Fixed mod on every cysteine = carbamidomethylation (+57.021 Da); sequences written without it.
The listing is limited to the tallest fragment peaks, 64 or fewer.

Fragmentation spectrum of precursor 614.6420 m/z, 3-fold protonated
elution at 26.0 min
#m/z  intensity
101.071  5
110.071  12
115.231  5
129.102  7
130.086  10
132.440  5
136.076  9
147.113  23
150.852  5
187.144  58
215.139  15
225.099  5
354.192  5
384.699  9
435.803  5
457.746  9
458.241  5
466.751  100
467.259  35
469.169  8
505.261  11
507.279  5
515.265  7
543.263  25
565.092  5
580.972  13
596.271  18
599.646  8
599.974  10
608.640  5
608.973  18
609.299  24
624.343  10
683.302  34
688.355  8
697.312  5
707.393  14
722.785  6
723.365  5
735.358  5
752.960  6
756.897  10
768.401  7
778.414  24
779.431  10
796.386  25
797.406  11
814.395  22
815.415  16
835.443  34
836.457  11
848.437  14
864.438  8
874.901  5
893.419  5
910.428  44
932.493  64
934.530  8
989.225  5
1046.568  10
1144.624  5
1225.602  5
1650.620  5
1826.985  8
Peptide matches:
1. TLDHESLNPGAQRFEK (0.99)
Monoisotopic mass: 1840.9068 Da; Matched intensity: 64%; Protein match: Hexokinase-3 (HK3, P52790); Organism: Homo sapiens
Peak labels: Imm-Q 101.071, Imm-H 110.071, y1-H2O 129.102, y1-NH3 130.086, y1 147.113, a2 187.144, b2 215.139, y5++ 354.192, y8-H2O++ 457.746, y8-NH3++ 458.241, y8++ 466.751, internal DHES 469.169, y9-NH3++ 515.265, y14+++ 543.263, b5 596.271, prec-H2O+++ 608.640, prec-NH3+++ 608.973, b6 683.302, y12++ 688.355, y5 707.393, y6 778.414, b7 796.386, y14++ 814.395, y7 835.443, b8 910.428, y8 932.493

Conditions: The sample derives from Homo sapiens. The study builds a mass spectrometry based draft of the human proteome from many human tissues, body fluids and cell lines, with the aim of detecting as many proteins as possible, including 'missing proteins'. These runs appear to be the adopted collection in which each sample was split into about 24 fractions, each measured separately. Fragmentation technique: HCD.